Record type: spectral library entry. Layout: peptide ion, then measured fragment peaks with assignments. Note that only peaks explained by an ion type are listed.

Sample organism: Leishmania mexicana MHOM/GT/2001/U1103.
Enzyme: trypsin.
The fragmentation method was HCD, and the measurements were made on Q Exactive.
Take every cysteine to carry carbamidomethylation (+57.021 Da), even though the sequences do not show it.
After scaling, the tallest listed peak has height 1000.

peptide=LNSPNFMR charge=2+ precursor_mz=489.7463
```text
185.0922 ... 46 "internal SP"
200.1395 ... 109 "a2"
202.0821 ... 77 "internal NS"
211.1071 ... 271 "b2-NH3"
212.1029 ... 187 "internal PN"
228.1341 ... 365 "b2"
262.1187 ... 60 "internal NF"
281.1242 ... 84 "internal NSP-H2O"
289.1315 ... 102 "y2-NH3"
298.1397 ... 57 "b3-NH3"
299.1349 ... 51 "internal NSP"
306.1591 ... 157 "y2"
315.1651 ... 59 "b3"
332.6659 ... 56 "y5²⁺"
359.1710 ... 161 "internal PNF"
436.2000 ... 82 "y3-NH3"
446.2030 ... 77 "internal SPNF"
453.2274 ... 246 "y3"
550.2433 ... 174 "y4-NH3"
567.2705 ... 470 "y4"
647.2974 ... 126 "y5-NH3"
664.3225 ... 1000 "y5"
734.3248 ... 80 "y6-NH3"
751.3550 ... 897 "y6"
847.3904 ... 54 "y7-H2O"
848.3743 ... 210 "y7-NH3"
865.3979 ... 466 "y7"
```
Posterior probability: 99%

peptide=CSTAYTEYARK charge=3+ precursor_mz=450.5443
```text
220.0750 ... 214 "a2"
248.0698 ... 133 "b2"
269.1600 ... 107 "y4²⁺"
286.1875 ... 193 "y2-NH3"
303.2141 ... 143 "y2"
324.6762 ... 74 "y5-H2O²⁺"
331.1066 ... 359 "b3-H2O"
349.1174 ... 179 "b3"
357.2235 ... 135 "y3-NH3"
402.1450 ... 237 "b4-H2O"
537.3154 ... 1000 "y4"
648.3414 ... 157 "y5-H2O"
666.3541 ... 635 "y5"
749.3978 ... 194 "y6-H2O"
767.4055 ... 736 "y6"
930.4727 ... 315 "y7"
```
Posterior probability: 99%

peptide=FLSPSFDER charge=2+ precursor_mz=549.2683
```text
185.0921 ... 117 "internal SP"
201.1234 ... 59 "internal LS"
207.1118 ... 39 "internal SF-CO"
233.1646 ... 927 "a2"
235.1078 ... 24 "internal SF"
245.0771 ... 27 "internal DE"
254.1132 ... 59 "internal SPS-H2O"
261.1595 ... 243 "b2"
263.1016 ... 41 "internal FD"
272.1240 ... 27 "internal SPS"
286.1501 ... 42 "y2-H2O"
287.1356 ... 51 "y2-NH3"
304.1612 ... 1000 "y2"
314.1490 ... 36 "internal PSF-H2O"
330.1810 ... 11 "b3-H2O"
332.1589 ... 22 "internal PSF"
348.1909 ... 49 "b3"
350.1340 ... 22 "internal SFD"
375.6743 ... 79 "y6²⁺"
401.1810 ... 32 "y3-H2O"
402.1610 ... 42 "y3-NH3"
410.1873 ... 11 "y7-H2O²⁺"
419.1888 ... 115 "y3"
447.1852 ... 93 "internal PSFD"
566.2549 ... 129 "y4"
576.2327 ... 13 "internal PSFDE"
635.2776 ... 39 "y5-H2O"
653.2882 ... 455 "y5"
732.3362 ... 35 "y6-H2O"
733.3135 ... 54 "y6-NH3"
750.3411 ... 576 "y6"
819.3618 ... 59 "y7-H2O"
820.3498 ... 40 "y7-NH3"
837.3729 ... 732 "y7"
950.4546 ... 80 "y8"
```
Posterior probability: 99%

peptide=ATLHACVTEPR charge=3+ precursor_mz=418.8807
```text
181.1092 ... 68 "internal HA-CO"
187.1447 ... 59 "internal TL-CO"
203.1023 ... 19 "internal TE-CO"
209.1043 ... 168 "internal HA"
215.1392 ... 20 "internal TL"
223.1554 ... 73 "internal LH-CO"
231.0967 ... 18 "internal TE"
232.0745 ... 22 "internal AC"
251.1500 ... 206 "internal LH"
254.1606 ... 16 "y2-H2O"
255.1451 ... 264 "y2-NH3"
272.1717 ... 1000 "y2"
322.1862 ... 97 "internal LHA"
334.1881 ... 24 "internal TLH-H2O"
352.1989 ... 88 "internal TLH"
369.1343 ... 20 "internal HAC"
383.2044 ... 43 "y3-H2O"
395.2406 ... 54 "a4"
401.2173 ... 90 "y3"
423.2375 ... 101 "b4"
485.2344 ... 128 "y8²⁺"
494.2723 ... 87 "b5"
502.2618 ... 321 "y4"
601.3313 ... 109 "y5"
626.3045 ... 44 "a6"
654.2982 ... 83 "b6"
761.3610 ... 243 "y6"
814.3830 ... 22 "y7-H2O"
832.3975 ... 449 "y7"
969.4557 ... 59 "y8"
```
Posterior probability: 99%

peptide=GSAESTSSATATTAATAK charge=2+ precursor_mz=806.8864
```text
189.0868 ... 82 "internal ST"
198.0873 ... 1000 "b3-H2O"
201.0867 ... 695 "internal AE"
216.0976 ... 185 "b3"
218.1497 ... 193 "y2"
270.1085 ... 216 "internal SAE-H2O"
288.1194 ... 326 "internal SAE"
317.1460 ... 154 "a4"
319.1961 ... 401 "y3"
327.1298 ... 193 "b4-H2O"
345.1418 ... 261 "b4"
345.1765 ... 70 "internal ATAT"
372.2241 ... 56 "y4-H2O"
390.2339 ... 471 "y4"
414.1600 ... 86 "b5-H2O"
461.2713 ... 434 "y5"
562.3185 ... 430 "y6"
663.3685 ... 503 "y7"
734.4058 ... 437 "y8"
835.4488 ... 629 "y9"
906.4860 ... 390 "y10"
975.5112 ... 76 "y11-H2O"
993.5214 ... 667 "y11"
1062.5454 ... 75 "y12-H2O"
1080.5498 ... 651 "y12"
1181.6049 ... 376 "y13"
1268.6184 ... 328 "y14"
```
Posterior probability: 99%